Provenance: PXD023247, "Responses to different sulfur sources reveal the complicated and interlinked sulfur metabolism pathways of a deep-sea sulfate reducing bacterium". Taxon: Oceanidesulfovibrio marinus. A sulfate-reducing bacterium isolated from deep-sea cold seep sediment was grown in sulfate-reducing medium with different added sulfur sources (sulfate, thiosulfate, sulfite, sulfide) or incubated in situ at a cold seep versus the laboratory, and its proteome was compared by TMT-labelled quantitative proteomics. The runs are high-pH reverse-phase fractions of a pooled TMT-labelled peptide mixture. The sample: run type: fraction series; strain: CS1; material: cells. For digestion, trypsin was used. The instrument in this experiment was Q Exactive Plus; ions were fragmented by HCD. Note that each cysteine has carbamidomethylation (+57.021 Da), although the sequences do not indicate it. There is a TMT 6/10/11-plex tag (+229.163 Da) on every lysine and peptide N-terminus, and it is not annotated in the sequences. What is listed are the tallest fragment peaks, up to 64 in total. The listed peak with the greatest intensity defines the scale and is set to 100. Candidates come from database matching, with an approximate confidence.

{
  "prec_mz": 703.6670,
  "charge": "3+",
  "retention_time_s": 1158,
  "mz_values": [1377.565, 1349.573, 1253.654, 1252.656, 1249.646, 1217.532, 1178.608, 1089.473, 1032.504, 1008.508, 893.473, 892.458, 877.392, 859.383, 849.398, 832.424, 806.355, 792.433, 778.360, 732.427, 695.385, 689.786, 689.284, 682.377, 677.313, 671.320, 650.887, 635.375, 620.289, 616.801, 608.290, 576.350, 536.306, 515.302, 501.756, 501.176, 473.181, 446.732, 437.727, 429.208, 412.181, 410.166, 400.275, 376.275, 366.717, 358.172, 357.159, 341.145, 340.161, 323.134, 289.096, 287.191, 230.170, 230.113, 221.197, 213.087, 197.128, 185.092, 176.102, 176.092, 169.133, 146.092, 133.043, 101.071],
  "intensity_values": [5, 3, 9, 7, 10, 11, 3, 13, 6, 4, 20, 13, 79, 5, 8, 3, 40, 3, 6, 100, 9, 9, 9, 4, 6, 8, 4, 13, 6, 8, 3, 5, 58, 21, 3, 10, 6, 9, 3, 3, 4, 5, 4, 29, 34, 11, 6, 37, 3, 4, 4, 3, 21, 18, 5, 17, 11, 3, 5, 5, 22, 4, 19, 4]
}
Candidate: TCEGEAPDQCPVCK (prob. 0.99)
PTMs: only the fixed ones
Molecular formula: C80[13C]8H143N21[15N]2O30S3
Calculated monoisotopic mass: 2107.9742 Da
Precursor mass error: +2.3 ppm
Bond coverage: 10 of 13
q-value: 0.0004
Protein: Rubrerythrin family protein (DQK91_17010, A0A6P1ZDZ5)
Protein positions: 141-154
Taxon: Oceanidesulfovibrio marinus
Interpreted peaks: 376.275 = y1+; 536.306 = y2+; 635.375 = y3+; 732.427 = y4+; 366.717 = y4++; 892.458 = y5+; 446.732 = y5++; 616.801 = y8++; 620.289 = b3+; 677.313 = b4+; 806.355 = b5+; 877.392 = b6+; 1089.473 = b8+; 1217.532 = b9+; 1377.565 = b10+; 608.290 = y8-NH3++; 859.383 = b6-H2O+; 778.360 = a5+; 849.398 = a6+; 1349.573 = a10+; 169.133 = int PV-CO; 185.092 = int PD-CO; 197.128 = int PV; 213.087 = int PD; 289.096 = int QC; 341.145 = int PDQ; 357.159 = int CPV; 412.181 = int APDQ; 501.176 = int PDQC; 101.071 = imm Q; 133.043 = imm C(cam); 230.170 = intact tag